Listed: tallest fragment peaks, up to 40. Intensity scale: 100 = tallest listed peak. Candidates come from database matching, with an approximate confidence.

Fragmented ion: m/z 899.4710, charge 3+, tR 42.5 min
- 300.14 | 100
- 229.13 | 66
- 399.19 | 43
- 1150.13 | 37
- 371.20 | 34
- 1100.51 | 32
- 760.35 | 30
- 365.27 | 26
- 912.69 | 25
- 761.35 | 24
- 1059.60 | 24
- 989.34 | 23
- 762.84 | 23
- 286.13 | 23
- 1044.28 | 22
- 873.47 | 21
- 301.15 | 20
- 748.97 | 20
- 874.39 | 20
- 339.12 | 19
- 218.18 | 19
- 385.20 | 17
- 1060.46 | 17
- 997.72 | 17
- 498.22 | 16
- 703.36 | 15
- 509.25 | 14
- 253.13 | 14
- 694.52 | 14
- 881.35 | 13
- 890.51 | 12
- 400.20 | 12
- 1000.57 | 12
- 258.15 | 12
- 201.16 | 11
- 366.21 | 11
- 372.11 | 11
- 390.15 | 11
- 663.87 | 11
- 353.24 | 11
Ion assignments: 218.18 y2 +AK, 365.27 y3 +F, 703.36 y6 +PLQ, 760.35 y7 +G, 873.47 y8 +I, 1059.60 y10 +AD, 1100.51 y19^2+, 229.13 b2 +LD, 300.14 b3 +A, 399.19 b4 +V, 498.22 b5 +V, 694.52 b12^2+, 762.84 b13^2+ +H, 509.25 b13^3+, 912.69 b16^2+ +IAD, 997.72 b18^2+ +IG, 371.20 a4, 201.16 a2 or y2-17, 400.20 b4 13C, 1060.46 y10 13C
Ranked matches:
1) LDAVVLSHYHHDHIADIGPLQFAK | 99%
Monoisotopic mass: 2695.3871 Da
Error: +1.5 ppm
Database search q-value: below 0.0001
Observed mass: 2695.391 Da
Residues the ladder does not order: L1-D2, L6-D12, A15-D16, P19-Q21, A23-K24

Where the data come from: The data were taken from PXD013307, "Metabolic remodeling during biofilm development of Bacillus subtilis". The sample was obtained from Bacillus subtilis subsp. subtilis NCIB 3610 = ATCC 6051 = DSM 10. Cell pellets lysed in 6 M guanidine HCl with heating, methanol precipitation, reduction/alkylation (TCEP/CAA) in urea, overnight trypsin digestion, Strata-X desalting; peptides analysed by nanoLC-MS/MS on Orbitrap instruments. Experimental condition: strain: NCIB 3610; material: pellicle biofilm cells; time: 28 h. The proteins were cleaved with trypsin. The fragmentation method was HCD. Fragment masses are of low resolution, good to about 0.5 m/z.